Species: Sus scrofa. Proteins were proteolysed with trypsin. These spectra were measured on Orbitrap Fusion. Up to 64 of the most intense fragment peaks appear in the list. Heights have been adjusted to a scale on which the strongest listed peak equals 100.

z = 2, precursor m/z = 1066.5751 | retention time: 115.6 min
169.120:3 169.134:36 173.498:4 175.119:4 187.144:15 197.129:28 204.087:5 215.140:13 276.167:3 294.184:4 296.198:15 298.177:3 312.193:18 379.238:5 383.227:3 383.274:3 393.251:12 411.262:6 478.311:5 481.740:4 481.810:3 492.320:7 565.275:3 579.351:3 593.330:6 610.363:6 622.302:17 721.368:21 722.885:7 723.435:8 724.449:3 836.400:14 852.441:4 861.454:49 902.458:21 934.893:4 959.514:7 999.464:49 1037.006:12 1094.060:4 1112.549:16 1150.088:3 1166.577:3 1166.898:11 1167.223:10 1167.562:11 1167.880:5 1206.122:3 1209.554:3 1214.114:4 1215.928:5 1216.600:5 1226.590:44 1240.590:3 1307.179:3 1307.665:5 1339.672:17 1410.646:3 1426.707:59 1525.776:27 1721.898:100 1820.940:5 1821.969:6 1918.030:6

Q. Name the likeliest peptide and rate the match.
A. TLPVPVVSLNIYDVGSTAMR
P(correct): 99%

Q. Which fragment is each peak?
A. 175.119 = y1+ | 187.144 = a2+ | 197.129 = b2-H2O+ | 215.140 = b2+ | 294.184 = b3-H2O+ | 296.198 = internal VPV | 312.193 = b3+ | 393.251 = b4-H2O+ | 411.262 = b4+ | 492.320 = internal PVPVV | 565.275 = y5+ | 579.351 = internal PVPVVS | 610.363 = internal PVVSLN | 622.302 = y6+ | 721.368 = y7+ | 836.400 = y8+ | 852.441 = y16-H2O++ | 861.454 = y16++ | 959.514 = y18++ | 999.464 = y9+ | 1112.549 = y10+ | 1209.554 = y11-NH3+ | 1226.590 = y11+ | 1339.672 = y12+ | 1426.707 = y13+ | 1525.776 = y14+ | 1721.898 = y16+ | 1918.030 = y18+

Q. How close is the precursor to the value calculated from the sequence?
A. Calculated m/z 1066.5746 implies an error of +0.4 ppm.

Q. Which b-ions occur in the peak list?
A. b2, b3 and b4.

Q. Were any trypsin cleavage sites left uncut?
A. Zero missed sites.